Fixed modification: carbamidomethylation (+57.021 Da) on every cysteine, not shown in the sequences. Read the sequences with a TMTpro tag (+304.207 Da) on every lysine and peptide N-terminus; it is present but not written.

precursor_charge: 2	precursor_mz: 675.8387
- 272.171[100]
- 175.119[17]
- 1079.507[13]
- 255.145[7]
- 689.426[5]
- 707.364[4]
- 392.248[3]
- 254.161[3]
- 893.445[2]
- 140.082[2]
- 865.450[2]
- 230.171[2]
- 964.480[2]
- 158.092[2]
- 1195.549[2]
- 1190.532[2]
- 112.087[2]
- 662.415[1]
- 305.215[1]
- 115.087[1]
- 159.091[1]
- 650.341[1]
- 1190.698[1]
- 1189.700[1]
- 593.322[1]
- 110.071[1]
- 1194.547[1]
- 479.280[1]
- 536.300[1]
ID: SSGGGGWADPR
How sure: confident
Formula: C51[13C]7H88N16[15N]2O19
Matched intensity: 89%
Bonds covered: 10 of 10
From protein: Inhibitor of nuclear factor kappa-B kinase-interacting protein (IKBIP, Q70UQ0)
Residues the ladder does not order: none
Fragment assignments:
- 272.171[100] = y2
- 175.119[17] = y1
- 1079.507[13] = b9
- 255.145[7] = y2-NH3
- 689.426[5] = ?
- 707.364[4] = b6
- 392.248[3] = b1
- 254.161[3] = y2-H2O
- 893.445[2] = b7
- 140.082[2] = ?
- 865.450[2] = a7
- 230.171[2] = ?
- 964.480[2] = b8
- 158.092[2] = y1-NH3
- 1195.549[2] = ?
- 1190.532[2] = ?
- 112.087[2] = Imm-R-NH3
- 662.415[1] = ?
- 305.215[1] = tag ion
- 115.087[1] = ?
- 159.091[1] = Imm-W
- 650.341[1] = b5
- 1190.698[1] = ?
- 1189.700[1] = ?
- 593.322[1] = b4
- 110.071[1] = ?
- 1194.547[1] = ?
- 479.280[1] = b2
- 536.300[1] = b3

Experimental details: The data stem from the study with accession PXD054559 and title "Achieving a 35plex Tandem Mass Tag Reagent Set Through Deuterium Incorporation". Organism of origin: Homo sapiens. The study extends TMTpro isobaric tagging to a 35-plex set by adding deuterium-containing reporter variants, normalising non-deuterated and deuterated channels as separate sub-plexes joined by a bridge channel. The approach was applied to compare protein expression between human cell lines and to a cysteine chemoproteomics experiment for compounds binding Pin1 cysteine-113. The enzyme used for digestion was trypsin. Fragment ions were generated by HCD.